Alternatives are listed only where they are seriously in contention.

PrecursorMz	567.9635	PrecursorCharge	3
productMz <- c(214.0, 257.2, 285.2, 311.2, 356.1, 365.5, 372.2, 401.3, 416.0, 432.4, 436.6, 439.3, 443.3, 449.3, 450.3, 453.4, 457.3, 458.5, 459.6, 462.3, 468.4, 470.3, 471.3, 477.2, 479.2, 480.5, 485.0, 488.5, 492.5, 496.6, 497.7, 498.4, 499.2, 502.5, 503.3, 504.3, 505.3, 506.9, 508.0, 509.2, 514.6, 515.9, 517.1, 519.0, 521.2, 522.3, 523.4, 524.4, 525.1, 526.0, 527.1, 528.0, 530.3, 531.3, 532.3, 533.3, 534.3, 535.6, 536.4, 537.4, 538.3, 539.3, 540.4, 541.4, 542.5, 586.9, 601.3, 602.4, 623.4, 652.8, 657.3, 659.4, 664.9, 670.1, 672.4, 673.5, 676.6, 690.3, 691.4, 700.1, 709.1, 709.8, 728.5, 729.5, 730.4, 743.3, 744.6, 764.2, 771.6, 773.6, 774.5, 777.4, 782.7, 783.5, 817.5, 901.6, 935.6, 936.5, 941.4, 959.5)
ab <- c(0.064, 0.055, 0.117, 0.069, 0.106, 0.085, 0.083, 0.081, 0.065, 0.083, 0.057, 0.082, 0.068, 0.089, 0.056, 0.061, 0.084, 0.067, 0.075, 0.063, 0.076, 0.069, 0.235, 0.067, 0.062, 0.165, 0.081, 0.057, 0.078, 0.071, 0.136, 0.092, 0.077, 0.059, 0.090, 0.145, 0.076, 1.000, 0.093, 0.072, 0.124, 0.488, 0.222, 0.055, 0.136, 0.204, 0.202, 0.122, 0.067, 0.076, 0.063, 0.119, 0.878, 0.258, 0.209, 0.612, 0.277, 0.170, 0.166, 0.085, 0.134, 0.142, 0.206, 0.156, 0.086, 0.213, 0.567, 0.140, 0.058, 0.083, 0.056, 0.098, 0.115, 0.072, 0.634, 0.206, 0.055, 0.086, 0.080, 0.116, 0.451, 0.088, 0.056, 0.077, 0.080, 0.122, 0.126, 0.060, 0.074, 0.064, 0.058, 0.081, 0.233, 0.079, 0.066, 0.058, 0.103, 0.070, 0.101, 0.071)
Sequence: AAAAATTTAAASAAAPTNAK 99%
Elemental formula: C70H120N22O27 | Theoretical neutral mass: 1700.8693 Da | Mass error: -0.4 ppm | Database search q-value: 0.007 | Termini: one end was not made by the enzyme | Order taken from the database: A11-S12, P16-K20
Fragment assignments: 214.0 b3 | 285.2 b4 | 356.1 b5 | 401.3 b10++ | 439.3 b6-H2O | 457.3 b6 | 480.5 b12++ | 506.9 b13-H2O++ | 515.9 b13++ | 522.3 y12++ | 530.3 y5 | 531.3 y5 isotope | 586.9 b15++ | 601.3 y6 | 602.4 y6 isotope | 623.4 y14++ | 659.4 b8 | 672.4 y7 | 673.5 y7 isotope | 709.1 y16++ | 730.4 b9 | 743.3 y8 or b18++ | 901.6 y10 | 959.5 b12

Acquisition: Species: Trypanosoma cruzi Dm28c. Sample details: strain: Dm28c; genotype: wild type. Proteolysis was carried out with trypsin. The spectra were recorded on LTQ Orbitrap XL ETD. Fragments were measured at unit resolution, so match them within 0.5 m/z.